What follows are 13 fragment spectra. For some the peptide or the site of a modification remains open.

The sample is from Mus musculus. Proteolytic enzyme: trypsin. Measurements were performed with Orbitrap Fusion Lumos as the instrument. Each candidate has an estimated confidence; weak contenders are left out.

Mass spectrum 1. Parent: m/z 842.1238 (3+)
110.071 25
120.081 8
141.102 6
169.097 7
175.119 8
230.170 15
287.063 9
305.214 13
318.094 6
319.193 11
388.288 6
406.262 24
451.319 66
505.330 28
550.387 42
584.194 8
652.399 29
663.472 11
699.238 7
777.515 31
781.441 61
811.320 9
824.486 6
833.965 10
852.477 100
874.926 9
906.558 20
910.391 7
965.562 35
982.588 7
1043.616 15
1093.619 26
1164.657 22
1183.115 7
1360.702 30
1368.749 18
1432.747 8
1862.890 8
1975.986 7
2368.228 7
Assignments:
- 451.319: y(1)
- 550.387: y(2)
- 663.472: y(3)
- 777.515: y(4)
- 906.558: y(5)
- 1043.616: y(6)
- 1360.702: y(9)
- 406.262: b(1)
- 505.330: b(2)
- 652.399: b(3)
- 781.441: b(4)
- 852.477: b(5)
- 965.562: b(6)
- 1093.619: b(7)
- 1164.657: b(8)
- 824.486: a(5)
- 141.102: int(AP-CO)
- 169.097: int(AP)
- 287.063: int(C[+45.9877]H)
- 318.094: int(PAC[+45.9877])
- 584.194: int(PAC[+45.9877]HE)
- 110.071: imm(H)
- 120.081: imm(F)
- 305.214: cleaved tag
Leading candidate: [+304.2071]-TVFEALQAPAC[+45.9877]HENLVK[+304.2071], 90%

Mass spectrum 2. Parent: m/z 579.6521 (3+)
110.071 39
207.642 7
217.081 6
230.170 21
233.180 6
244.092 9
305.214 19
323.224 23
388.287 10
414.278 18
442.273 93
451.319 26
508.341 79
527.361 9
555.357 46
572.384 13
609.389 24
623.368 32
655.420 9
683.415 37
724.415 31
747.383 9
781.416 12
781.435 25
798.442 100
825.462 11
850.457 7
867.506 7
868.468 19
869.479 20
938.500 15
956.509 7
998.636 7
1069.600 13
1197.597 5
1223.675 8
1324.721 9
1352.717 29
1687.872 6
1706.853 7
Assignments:
- 451.319: y(1)
- 508.341: y(2)
- 623.368: y(3)
- 724.415: y(4)
- 781.435: y(5)
- 868.468: y(6)
- 442.273: b(1)
- 555.357: b(2)
- 683.415: b(3)
- 798.442: b(4)
- 869.479: b(5)
- 956.509: b(6)
- 850.457: y(6)-H2O
- 781.416: b(4)-NH3
- 938.500: b(6)-H2O
- 414.278: a(1)
- 527.361: a(2)
- 655.420: a(3)
- 217.081: int(TD)
- 244.092: int(QD)
- 110.071: imm(H)
- 305.214: cleaved tag
Leading candidate: [TMTpro]-HLQDASGTDGK[TMTpro], 99%
Precursor error: -0.3 ppm; Bond coverage: 10 of 10; Residues whose order the peaks leave open: none

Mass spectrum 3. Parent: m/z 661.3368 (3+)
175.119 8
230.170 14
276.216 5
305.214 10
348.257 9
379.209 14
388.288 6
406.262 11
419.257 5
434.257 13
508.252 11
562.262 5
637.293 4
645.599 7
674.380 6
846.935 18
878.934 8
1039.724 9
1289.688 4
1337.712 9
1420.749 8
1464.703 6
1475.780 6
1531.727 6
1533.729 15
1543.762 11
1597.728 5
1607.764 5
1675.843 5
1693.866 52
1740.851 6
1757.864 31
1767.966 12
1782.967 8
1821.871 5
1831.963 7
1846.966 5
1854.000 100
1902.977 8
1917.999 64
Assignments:
- 175.119: y(1)
- 379.209: y(3)
- 508.252: y(4)
- 637.293: y(5)
- 434.257: b(1)
- 1337.712: y(9)-CH4SO
- 1531.727: y(10)-NH3
- 406.262: a(1)
- 305.214: cleaved tag
Leading candidate: [TMTpro]-EM[Oxidation]ANM[Oxidation]K[TMTpro]EEFGR, 90%
Precursor error: -0.4 ppm; Bond coverage: 5 of 10; Residues whose order the peaks leave open: M2-K6, F9-G10

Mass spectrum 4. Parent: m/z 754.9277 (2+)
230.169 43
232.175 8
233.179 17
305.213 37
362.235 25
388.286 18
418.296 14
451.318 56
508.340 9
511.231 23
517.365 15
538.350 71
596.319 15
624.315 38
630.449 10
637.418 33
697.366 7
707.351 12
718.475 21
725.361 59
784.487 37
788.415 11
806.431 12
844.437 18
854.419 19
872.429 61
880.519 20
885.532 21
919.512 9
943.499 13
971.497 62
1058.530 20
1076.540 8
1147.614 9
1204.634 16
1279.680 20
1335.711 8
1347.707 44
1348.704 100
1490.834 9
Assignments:
- 451.318: y(1)
- 538.350: y(2)
- 637.418: y(3)
- 784.487: y(4)
- 885.532: y(5)
- 1147.614: y(7)
- 362.235: b(1)
- 511.231: b(2)
- 624.315: b(3)
- 725.361: b(4)
- 872.429: b(5)
- 971.497: b(6)
- 1058.530: b(7)
- 707.351: b(4)-H2O
- 854.419: b(5)-H2O
- 596.319: a(3)
- 697.366: a(4)
- 844.437: a(5)
- 943.499: a(6)
- 305.213: cleaved tag
Leading candidate: [+304.2071]-GC[+45.9877]LTFVSK[+304.2071], 90%

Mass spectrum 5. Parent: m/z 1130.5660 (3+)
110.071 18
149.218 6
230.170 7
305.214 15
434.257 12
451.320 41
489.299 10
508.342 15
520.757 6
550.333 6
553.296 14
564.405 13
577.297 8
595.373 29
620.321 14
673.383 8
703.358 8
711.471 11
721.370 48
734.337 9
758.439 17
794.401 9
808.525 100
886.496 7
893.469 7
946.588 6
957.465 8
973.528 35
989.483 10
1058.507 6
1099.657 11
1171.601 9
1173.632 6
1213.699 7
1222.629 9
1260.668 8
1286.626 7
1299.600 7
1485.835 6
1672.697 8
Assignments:
- 451.320: y(1)
- 564.405: y(2)
- 711.471: y(3)
- 808.525: y(4)
- 1099.657: y(7)
- 550.333: y(7)++
- 1213.699: y(8)
- 553.296: b(2)
- 794.401: b(5)
- 957.465: b(6)
- 1058.507: b(7)
- 1171.601: b(8)
- 1286.626: b(9)
- 489.299: b(2)-CH4SO
- 673.383: b(4)-CH4SO
- 893.469: b(6)-CH4SO
- 1222.629: b(9)-CH4SO
- 110.071: imm(H)
- 305.214: cleaved tag
Leading candidate: [+304.2071]-M[+15.9949]TPSGYTLDQC[+45.9877]IQTGVDNPGHPFIK[+304.2071], 90%

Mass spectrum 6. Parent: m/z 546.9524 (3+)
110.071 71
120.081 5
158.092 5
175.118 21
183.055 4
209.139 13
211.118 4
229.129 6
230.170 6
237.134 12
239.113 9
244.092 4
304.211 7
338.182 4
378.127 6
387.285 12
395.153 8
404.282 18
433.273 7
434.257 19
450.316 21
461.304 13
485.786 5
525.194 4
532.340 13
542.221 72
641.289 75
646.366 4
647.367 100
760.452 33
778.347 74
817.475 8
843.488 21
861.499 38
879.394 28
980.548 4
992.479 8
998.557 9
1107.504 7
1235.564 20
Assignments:
- 175.118: y(1)
- 395.153: y(3)
- 542.221: y(4)
- 641.289: y(5)
- 778.347: y(6)
- 879.394: y(7)
- 992.479: y(8)
- 1107.504: y(9)
- 1235.564: y(11)
- 404.282: b(1)
- 461.304: b(2)
- 532.340: b(3)
- 647.367: b(4)
- 760.452: b(5)
- 861.499: b(6)
- 998.557: b(7)
- 158.092: y(1)-NH3
- 229.129: y(2)-NH3
- 378.127: y(3)-NH3
- 525.194: y(4)-NH3
- 843.488: b(6)-H2O
- 980.548: b(7)-H2O
- 209.139: int(HV-CO)
- 211.118: int(TH-CO)
- 237.134: int(HV)
- 239.113: int(TH)
- 244.092: int(GAD)
- 338.182: int(THV)
- 110.071: imm(H)
- 120.081: imm(F)
Leading candidate: [+304.2071]-VGADLTHVFC[+45.9877]AR, 90%

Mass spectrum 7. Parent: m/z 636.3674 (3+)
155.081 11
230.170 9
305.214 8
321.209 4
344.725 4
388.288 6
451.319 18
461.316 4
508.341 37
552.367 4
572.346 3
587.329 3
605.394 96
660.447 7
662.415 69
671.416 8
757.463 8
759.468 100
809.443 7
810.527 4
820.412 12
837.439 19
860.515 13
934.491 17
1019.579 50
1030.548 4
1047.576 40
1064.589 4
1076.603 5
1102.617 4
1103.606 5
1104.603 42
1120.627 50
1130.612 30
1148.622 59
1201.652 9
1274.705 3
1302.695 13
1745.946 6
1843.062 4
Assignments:
- 451.319: y(1)
- 508.341: y(2)
- 605.394: y(3)
- 662.415: y(4)
- 759.468: y(5)
- 860.515: y(6)
- 461.316: b(1)
- 344.725: b(3)++
- 837.439: b(4)
- 934.491: b(5)
- 1047.576: b(6)
- 1148.622: b(7)
- 1302.695: b(9)
- 572.346: b(2)-NH3
- 671.416: b(3)-NH3
- 820.412: b(4)-NH3
- 1030.548: b(6)-NH3
- 1130.612: b(7)-H2O
- 660.447: a(3)
- 809.443: a(4)
- 1019.579: a(6)
- 1120.627: a(7)
- 1274.705: a(9)
- 155.081: int(PG)
- 305.214: cleaved tag
Leading candidate: [+304.2071]-RQVC[+45.9877]PLTPGPGK[+304.2071], 90%

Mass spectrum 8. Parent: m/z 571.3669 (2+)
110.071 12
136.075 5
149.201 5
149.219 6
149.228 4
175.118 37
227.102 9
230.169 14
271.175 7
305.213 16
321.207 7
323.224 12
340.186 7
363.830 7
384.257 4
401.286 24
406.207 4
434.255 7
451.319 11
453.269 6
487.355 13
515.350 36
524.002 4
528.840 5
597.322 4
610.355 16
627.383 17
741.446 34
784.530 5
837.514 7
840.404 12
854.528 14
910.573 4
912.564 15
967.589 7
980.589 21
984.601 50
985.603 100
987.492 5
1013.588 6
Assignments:
- 175.118: y(1)
- 401.286: y(3)
- 627.383: y(5)
- 515.350: b(2)
- 741.446: b(4)
- 854.528: b(5)
- 271.175: y(2)-NH3
- 384.257: y(3)-NH3
- 610.355: y(5)-NH3
- 487.355: a(2)
- 340.186: int(IPE)
- 453.269: int(IPEL)
- 305.213: cleaved tag
Leading candidate: [TMTpro]-PIPELLR, 60%

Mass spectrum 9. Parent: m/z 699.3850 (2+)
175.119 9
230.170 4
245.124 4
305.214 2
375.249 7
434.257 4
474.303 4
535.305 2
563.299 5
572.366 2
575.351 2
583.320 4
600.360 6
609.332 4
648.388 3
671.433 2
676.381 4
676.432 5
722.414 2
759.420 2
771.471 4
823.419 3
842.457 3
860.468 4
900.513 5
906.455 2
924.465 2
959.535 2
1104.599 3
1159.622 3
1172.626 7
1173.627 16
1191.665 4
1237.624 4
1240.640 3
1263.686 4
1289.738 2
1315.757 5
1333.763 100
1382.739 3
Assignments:
- 175.119: y(1)
- 474.303: y(4)
- 575.351: y(5)
- 434.257: b(1)
- 563.299: b(2)
- 676.381: b(3)
- 823.419: b(4)
- 924.465: b(5)
- 245.124: y(2)-NH3
- 771.471: y(7)-CH4SO
- 900.513: y(8)-CH4SO
- 759.420: b(4)-CH4SO
- 860.468: b(5)-CH4SO
- 906.455: b(5)-H2O
- 959.535: b(6)-CH4SO
- 535.305: a(2)
- 648.388: a(3)
- 305.214: cleaved tag
Leading candidate: [TMTpro]-EELM[Oxidation]TVLSR, 99%
Precursor error: -0.1 ppm; Bond coverage: 6 of 8; Residues whose order the peaks leave open: V6-S8

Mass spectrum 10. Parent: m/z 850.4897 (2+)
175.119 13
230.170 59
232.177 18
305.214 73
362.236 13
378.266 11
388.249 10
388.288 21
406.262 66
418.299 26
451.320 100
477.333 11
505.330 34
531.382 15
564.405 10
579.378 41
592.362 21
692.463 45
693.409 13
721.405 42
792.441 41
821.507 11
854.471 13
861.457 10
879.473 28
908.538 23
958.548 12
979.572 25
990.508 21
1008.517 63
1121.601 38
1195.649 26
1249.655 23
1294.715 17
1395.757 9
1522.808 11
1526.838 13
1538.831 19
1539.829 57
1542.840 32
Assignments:
- 451.320: y(1)
- 579.378: y(2)
- 692.463: y(3)
- 821.507: y(4)
- 908.538: y(5)
- 979.572: y(6)
- 1195.649: y(8)
- 1294.715: y(9)
- 406.262: b(1)
- 505.330: b(2)
- 592.362: b(3)
- 721.405: b(4)
- 792.441: b(5)
- 879.473: b(6)
- 1008.517: b(7)
- 1121.601: b(8)
- 1249.655: b(9)
- 861.457: b(6)-H2O
- 990.508: b(7)-H2O
- 378.266: a(1)
- 477.333: a(2)
- 693.409: a(4)
- 305.214: cleaved tag
Leading candidate: [TMTpro]-TVSEASELQK[TMTpro], 99%
Precursor error: -0.0 ppm; Bond coverage: 9 of 9; Residues whose order the peaks leave open: none

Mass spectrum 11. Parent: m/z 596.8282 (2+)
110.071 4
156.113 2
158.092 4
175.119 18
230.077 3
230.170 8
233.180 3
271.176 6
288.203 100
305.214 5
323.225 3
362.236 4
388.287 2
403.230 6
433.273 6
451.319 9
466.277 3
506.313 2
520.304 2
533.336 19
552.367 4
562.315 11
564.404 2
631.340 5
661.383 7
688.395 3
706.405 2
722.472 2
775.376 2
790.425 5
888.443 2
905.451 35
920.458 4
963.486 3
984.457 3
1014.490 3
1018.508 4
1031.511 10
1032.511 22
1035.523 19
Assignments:
- 175.119: y(1)
- 288.203: y(2)
- 403.230: y(3)
- 631.340: y(5)
- 362.236: b(1)
- 433.273: b(2)
- 562.315: b(3)
- 661.383: b(4)
- 790.425: b(5)
- 905.451: b(6)
- 158.092: y(1)-NH3
- 271.176: y(2)-NH3
- 305.214: cleaved tag
Leading candidate: [TMTpro]-GAEVEDLR, 99%
Precursor error: -0.1 ppm; Bond coverage: 7 of 7; Residues whose order the peaks leave open: none

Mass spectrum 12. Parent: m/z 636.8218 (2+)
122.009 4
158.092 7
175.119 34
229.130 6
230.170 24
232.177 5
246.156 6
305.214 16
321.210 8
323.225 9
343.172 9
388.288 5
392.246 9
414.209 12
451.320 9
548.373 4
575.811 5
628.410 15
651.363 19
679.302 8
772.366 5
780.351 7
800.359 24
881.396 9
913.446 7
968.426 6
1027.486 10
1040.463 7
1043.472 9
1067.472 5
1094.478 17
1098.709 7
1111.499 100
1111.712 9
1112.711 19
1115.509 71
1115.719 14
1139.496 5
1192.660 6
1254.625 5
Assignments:
- 175.119: y(1)
- 246.156: y(2)
- 679.302: y(6)
- 780.351: y(7)
- 881.396: y(8)
- 392.246: b(1)
- 651.363: b(4)
- 800.359: b(5)
- 913.446: b(6)
- 1027.486: b(7)
- 158.092: y(1)-NH3
- 229.130: y(2)-NH3
- 343.172: y(3)-NH3
- 772.366: a(5)
- 305.214: cleaved tag
Leading candidate: [+304.2071]-STTGC[+45.9877]LNAR, 90%

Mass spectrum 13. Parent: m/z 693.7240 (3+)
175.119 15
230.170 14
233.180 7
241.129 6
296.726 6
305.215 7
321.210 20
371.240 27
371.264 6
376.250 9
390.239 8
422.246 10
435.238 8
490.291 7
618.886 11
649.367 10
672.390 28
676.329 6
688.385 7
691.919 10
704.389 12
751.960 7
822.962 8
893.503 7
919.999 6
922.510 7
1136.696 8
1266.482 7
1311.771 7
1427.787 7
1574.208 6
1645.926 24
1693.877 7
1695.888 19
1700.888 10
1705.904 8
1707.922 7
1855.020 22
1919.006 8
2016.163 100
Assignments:
- 175.119: y(1)
- 435.238: y(3)
- 688.385: y(8)++
- 376.250: b(1)
- 490.291: b(2)
- 704.389: b(4)
- 1136.696: b(5)
- 691.919: b(7)++
- 822.962: b(9)++
- 371.240: y(3)-CH4SO
- 1311.771: y(8)-CH4SO
- 672.390: parent-CH4SO+++
- 305.215: cleaved tag
Leading candidate: [TMTpro]-ANVDK[TMTpro]VFFDLM[Oxidation]R, 99%
Precursor error: +1.1 ppm; Bond coverage: 7 of 11; Residues whose order the peaks leave open: V3-D4, V6-F7, F8-D9, L10-M11